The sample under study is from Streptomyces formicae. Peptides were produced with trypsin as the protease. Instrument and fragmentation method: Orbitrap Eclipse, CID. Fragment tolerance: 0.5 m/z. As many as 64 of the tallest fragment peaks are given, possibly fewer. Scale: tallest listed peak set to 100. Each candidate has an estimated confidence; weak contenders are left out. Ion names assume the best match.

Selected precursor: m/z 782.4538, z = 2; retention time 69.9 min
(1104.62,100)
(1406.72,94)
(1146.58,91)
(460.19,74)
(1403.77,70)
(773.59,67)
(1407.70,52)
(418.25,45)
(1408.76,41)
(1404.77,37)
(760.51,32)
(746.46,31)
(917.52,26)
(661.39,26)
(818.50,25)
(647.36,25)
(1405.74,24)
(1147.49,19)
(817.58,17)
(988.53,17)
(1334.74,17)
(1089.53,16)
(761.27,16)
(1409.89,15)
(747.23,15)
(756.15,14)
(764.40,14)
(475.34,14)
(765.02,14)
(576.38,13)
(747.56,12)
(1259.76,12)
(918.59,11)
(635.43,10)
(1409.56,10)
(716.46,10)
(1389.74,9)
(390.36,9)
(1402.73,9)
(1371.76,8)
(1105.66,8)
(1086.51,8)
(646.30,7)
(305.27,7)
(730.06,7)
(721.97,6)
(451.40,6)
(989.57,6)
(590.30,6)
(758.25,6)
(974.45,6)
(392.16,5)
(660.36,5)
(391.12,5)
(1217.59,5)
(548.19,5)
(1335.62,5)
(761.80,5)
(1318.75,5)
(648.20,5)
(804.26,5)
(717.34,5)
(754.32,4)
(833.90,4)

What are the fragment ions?
* 460.19 = y4
* 646.30 = y6 +AD
* 818.50 = y8 +AT
* 917.52 = y9 +V
* 988.53 = y10 +A
* 1089.53 = y11 +T
* 1146.58 = y12 +G
* 418.25 = b1 +[TMTpro]-L
* 475.34 = b2 +G
* 576.38 = b3 +T
* 647.36 = b4 +A
* 746.46 = b5 +V
* 817.58 = b6 +A
* 989.57 = b8 +TA
* 1104.62 = b9 +D
* 1217.59 = b10 +L
* 1318.75 = b11 +T
* 1389.74 = b12 +A
* 1086.51 = b9-H2O
* 1371.76 = b12-H2O
* 390.36 = a1
* 773.59 = prec-H2O++
* 648.20 = b4 M+1
* 1105.66 = b9 M+1
* 1147.49 = y12 M+1

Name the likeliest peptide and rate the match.
[TMTpro]-LGTAVATADLTAR
How sure: secure

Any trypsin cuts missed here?
None present.

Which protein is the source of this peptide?
Ferredoxin reductase (KY5_2586c, A0A291Q848), residues 76 to 88.